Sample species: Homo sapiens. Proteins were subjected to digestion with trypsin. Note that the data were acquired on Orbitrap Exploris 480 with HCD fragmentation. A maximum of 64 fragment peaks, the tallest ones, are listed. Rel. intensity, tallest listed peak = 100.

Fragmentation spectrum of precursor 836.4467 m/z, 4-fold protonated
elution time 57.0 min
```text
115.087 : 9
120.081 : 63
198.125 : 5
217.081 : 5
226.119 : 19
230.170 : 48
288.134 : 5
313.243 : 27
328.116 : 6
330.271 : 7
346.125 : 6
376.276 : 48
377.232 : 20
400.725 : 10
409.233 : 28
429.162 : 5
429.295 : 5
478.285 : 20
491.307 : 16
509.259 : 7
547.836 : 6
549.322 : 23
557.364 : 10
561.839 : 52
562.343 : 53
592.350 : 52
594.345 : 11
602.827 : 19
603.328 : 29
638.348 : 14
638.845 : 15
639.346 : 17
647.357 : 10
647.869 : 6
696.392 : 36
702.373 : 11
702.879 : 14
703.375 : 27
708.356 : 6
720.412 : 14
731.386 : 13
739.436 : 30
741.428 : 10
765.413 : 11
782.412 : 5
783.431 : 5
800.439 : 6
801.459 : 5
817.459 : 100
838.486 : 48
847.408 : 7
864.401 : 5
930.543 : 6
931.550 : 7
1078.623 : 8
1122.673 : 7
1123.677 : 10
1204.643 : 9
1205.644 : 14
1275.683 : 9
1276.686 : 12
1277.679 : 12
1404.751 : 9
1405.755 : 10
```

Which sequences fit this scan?
(+229.16)-FTAFC(+47.98)K(+229.16)AQGFTEDTIVFLPQTDK(+229.16) (good)

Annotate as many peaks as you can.
- 120.081: immonium F
- 198.125: internal PQ-CO
- 217.081: internal DT
- 226.119: internal PQ
- 230.170: tag ion
- 328.116: internal TED-H2O
- 346.125: internal TED
- 376.276: y1
- 377.232: b1
- 400.725: y5-NH3++
- 409.233: y5++
- 478.285: b2
- 491.307: y2
- 509.259: internal C(+47.98)K(+229.16)
- 549.322: b3
- 557.364: internal K(+229.16)AQ
- 592.350: y3
- 602.827: b6++
- 638.348: b7++
- 638.845: b7++ 13C
- 639.346: b7++ 13C2
- 696.392: b4
- 702.373: b8++
- 702.879: b8++ 13C
- 703.375: y4-NH3
- 708.356: internal C(+47.98)K(+229.16)AQ
- 720.412: y4
- 800.439: y5-NH3
- 817.459: y5
- 930.543: y6
- 1204.643: b6
- 1275.683: b7
- 1276.686: b7 13C
- 1277.679: b7 13C2

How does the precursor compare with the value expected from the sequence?
The theoretical value, m/z 836.4438, yields a relative error of +3.4 ppm.

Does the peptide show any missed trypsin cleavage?
1, C-terminal to K6.

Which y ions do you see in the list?
y1, y2, y3, y4, y5 and y6.